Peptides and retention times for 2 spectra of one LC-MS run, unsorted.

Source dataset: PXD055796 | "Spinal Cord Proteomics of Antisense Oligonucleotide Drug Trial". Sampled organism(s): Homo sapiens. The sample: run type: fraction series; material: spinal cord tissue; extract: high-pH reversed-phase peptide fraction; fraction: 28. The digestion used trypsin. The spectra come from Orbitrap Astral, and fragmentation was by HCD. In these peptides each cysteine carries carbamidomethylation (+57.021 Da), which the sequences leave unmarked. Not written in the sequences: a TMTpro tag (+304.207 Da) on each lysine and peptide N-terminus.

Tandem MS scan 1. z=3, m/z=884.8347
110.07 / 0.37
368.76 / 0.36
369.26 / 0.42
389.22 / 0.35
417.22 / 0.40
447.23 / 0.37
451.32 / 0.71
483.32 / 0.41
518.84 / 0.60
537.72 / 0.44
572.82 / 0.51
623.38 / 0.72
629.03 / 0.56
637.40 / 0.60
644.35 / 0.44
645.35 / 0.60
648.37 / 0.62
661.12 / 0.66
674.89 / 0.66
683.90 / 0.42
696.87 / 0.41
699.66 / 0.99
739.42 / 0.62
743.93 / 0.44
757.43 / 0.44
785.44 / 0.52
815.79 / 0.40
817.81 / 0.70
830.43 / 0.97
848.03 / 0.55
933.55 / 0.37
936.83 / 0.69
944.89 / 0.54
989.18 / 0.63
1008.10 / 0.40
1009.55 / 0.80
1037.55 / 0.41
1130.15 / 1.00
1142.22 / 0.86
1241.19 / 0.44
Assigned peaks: 451.32 = y1 +K, 637.40 = y2 +W, 369.26 = b1^2 +K, 483.32 = b3^2 +LD, 648.37 = b6^2 +ENS, 683.90 = b7^2 +A, 757.43 = b8^2 +F, 1009.55 = y5-NH3, 674.89 = b7-H2O^2, 389.22 = internal FLQ
Best candidate: KLDENSAFLQFNWK
P(correct): 0.99
Retention time: 11.8 min

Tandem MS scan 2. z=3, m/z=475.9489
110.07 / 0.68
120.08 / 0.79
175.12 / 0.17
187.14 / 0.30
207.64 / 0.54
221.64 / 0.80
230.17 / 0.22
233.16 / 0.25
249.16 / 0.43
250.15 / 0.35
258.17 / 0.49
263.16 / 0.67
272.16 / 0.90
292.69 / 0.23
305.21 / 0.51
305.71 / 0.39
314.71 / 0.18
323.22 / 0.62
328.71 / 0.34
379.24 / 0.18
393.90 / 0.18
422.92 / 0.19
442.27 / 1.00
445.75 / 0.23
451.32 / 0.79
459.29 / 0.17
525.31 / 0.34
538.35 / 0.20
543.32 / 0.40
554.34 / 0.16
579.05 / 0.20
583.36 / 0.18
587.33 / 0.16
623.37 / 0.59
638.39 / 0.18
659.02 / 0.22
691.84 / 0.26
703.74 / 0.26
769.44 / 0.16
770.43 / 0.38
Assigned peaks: 451.32 = y1 +K, 623.37 = y3 +GD, 770.43 = y4 +F, 442.27 = b1 +H, 221.64 = b1^2, 543.32 = b2 +T, 272.16 = b2^2, 328.71 = b3^2 +L, 525.31 = b2-H2O, 263.16 = b2-H2O^2, 638.39 = b3-H2O, 110.07 = imm. H, 120.08 = imm. F, 305.21 = whole tag
Best candidate: HTLFGDK
P(correct): 0.95
Retention time: 3.5 min